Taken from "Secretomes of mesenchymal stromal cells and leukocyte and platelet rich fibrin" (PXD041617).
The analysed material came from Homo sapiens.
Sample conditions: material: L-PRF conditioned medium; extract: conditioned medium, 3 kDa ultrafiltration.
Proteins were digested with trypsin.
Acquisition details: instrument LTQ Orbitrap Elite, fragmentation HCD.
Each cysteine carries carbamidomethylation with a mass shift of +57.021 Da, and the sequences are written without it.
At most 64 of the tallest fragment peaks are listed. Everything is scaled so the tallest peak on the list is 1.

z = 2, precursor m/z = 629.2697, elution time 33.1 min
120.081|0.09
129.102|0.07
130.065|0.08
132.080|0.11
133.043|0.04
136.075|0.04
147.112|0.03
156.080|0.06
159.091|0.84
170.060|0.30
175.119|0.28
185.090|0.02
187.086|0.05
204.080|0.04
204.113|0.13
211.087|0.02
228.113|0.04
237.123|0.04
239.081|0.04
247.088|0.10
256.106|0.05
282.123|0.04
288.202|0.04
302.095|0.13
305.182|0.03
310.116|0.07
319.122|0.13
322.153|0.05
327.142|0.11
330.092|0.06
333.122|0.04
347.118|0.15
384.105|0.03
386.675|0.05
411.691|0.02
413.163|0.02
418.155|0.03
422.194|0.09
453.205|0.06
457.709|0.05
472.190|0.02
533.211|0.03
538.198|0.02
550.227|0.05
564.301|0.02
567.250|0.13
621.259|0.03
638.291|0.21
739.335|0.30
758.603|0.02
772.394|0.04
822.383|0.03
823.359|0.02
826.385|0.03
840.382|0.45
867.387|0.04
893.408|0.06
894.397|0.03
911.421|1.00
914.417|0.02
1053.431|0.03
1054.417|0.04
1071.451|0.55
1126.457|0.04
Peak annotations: 175.119 (y1) | 453.205 (y3) | 567.250 (y4) | 638.291 (y5) | 739.335 (y6) | 840.382 (y7) | 911.421 (y8) | 1071.451 (y9) | 347.118 (b2) | 418.155 (b3) | 550.227 (y4-NH3) | 621.259 (y5-NH3) | 822.383 (y7-H2O) | 823.359 (y7-NH3) | 411.691 (y7-H2O++) | 893.408 (y8-H2O) | 894.397 (y8-NH3) | 1053.431 (y9-H2O) | 1054.417 (y9-NH3) | 319.122 (a2) | 333.122 (int(CAT)) | 133.043 (imm C(cam)) | 136.075 (imm Y) | 159.091 (imm W)
Assignment: WCATTANYDR, 99%
Modified residues: only the fixed ones
Molecular formula: C53H76N16O18S
Error: +0.3 ppm
Intensity explained: 66%
Backbone bonds with an ion: 8 of 9
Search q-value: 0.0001
Protein: Matrix metalloproteinase-9 (MMP9, P14780)
Residues: 313-322
Organism: Homo sapiens
Neutral mass: 1256.525 Da
Residues the ladder does not order: Y8-D9